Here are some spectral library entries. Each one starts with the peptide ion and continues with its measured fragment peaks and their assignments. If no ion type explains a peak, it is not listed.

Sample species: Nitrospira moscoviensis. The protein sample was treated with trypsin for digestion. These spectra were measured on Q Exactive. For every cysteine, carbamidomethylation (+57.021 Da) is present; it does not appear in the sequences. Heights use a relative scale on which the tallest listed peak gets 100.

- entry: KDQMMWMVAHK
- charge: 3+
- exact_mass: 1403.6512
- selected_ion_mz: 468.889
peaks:
104.053:62[imm. M] 110.071:68[imm. H] 129.102:41[y1-H2O] 147.112:13[y1] 159.091:100[imm. W] 181.109:8[internal AH-CO] 209.103:20[internal AH] 244.092:14[internal DQ]
244.129:10[b2] 266.160:17[y2-H2O] 284.170:28[y2] 308.169:15[internal VAH] 355.161:7[b3-NH3] 355.207:13[y3] 439.210:9[internal MVAH] 454.276:26[y4]
486.199:8[b4-NH3] 503.224:14[b4] 585.313:14[y5] 617.237:10[b5-NH3]
Conf.: very strong

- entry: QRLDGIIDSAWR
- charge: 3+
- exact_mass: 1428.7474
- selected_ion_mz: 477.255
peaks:
101.071:36[a1] 159.091:35[imm. W] 175.118:92[y1] 513.278:30[b4] 519.264:72[y4] 570.295:84[b5] 634.292:100[y5] 655.382:76[a6]
683.380:73[b6] 747.370:33[y6]
Conf.: very strong